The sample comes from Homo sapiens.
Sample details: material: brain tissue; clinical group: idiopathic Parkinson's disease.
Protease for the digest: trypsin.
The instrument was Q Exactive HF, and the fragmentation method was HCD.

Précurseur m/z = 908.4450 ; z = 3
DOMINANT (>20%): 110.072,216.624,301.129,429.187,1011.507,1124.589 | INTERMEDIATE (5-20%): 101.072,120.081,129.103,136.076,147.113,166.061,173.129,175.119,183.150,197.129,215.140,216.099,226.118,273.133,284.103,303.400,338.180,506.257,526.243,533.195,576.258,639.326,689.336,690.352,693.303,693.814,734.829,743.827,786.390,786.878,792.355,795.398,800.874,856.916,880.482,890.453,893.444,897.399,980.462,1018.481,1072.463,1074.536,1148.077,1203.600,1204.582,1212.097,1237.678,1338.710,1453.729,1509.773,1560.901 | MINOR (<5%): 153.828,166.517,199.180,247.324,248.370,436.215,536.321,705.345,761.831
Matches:
* YHQFIVEC[Carbamidomethyl]HGNTLLPQFLGMYR	99%
Elemental formula: C125H183N33O32S2 | Cleavages seen: 14 of 21 | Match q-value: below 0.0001 | Protein's organism: Homo sapiens | Neutral mass: 2722.313 Da
Assignments:
- immonium Q, 101.072
- immonium H, 110.072
- immonium F, 120.081
- immonium Y, 136.076
- y1, 175.119
- internal TL-18, 197.129
- internal TL, 215.140
- internal NT, 216.099
- internal PQ, 226.118
- a2, 273.133
- b2, 301.129
- y2, 338.180
- b3, 429.187
- y8^2, 506.257
- y4, 526.243
- b4, 576.258
- y5, 639.326
- b5, 689.336
- b11^2, 693.303
- b12-18^2, 734.829
- b12^2, 743.827
- y6, 786.390
- b14^2, 856.916
- y8, 1011.507
- y18^2, 1074.536
- y9, 1124.589
- y19^2, 1148.077
- y20-17^2, 1203.600
- y20^2, 1212.097
- y10, 1237.678
- y11, 1338.710
- y13, 1509.773